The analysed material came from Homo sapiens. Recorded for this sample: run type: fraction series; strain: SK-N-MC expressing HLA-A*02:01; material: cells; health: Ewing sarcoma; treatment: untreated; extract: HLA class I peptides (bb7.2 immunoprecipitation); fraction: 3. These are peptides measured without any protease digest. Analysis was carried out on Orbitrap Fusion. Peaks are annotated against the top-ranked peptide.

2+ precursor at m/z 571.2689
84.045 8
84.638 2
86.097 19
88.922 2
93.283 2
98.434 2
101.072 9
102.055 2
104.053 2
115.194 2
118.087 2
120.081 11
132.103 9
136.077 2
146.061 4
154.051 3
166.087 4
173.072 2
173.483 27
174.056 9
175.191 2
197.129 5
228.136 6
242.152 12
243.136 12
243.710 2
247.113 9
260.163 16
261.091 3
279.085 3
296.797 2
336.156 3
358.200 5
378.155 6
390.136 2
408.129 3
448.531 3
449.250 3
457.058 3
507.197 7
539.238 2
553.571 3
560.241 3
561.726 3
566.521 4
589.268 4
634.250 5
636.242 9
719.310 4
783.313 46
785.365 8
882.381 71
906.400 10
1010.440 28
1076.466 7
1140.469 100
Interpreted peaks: 84.045 [imm(E-H2O)], 86.097 [imm(L/I)], 101.072 [imm(Q)], 102.055 [imm(E)], 104.053 [imm(M)], 120.081 [imm(F)], 132.103 [y1+], 228.136 [int VQ], 242.152 [y2-H2O+], 243.136 [y2-NH3+], 247.113 [b2+], 260.163 [y2+], 261.091 [int ME], 279.085 [int M[Oxidation]M], 378.155 [b3+], 390.136 [int MEE], 408.129 [int M[Oxidation]ME], 507.197 [b4+], 636.242 [b5+], 719.310 [b6-CH4SO+], 783.313 [b6+], 882.381 [b7+], 1010.440 [b8+]
Top hit: VM[Oxidation]MEEFVQL 95%
Molecular formula: C50H80N10O16S2; Monoisotopic mass: 1140.5195 Da; Mass error: +3.3 ppm; Share of listed intensity explained: 55%; Backbone bonds with an ion: 7 of 8; Protein match: Nucleolar pre-ribosomal-associated protein 1 (URB1, O60287); Location: 488-496; Taxon: Homo sapiens; Precursor neutral mass: 1140.523 Da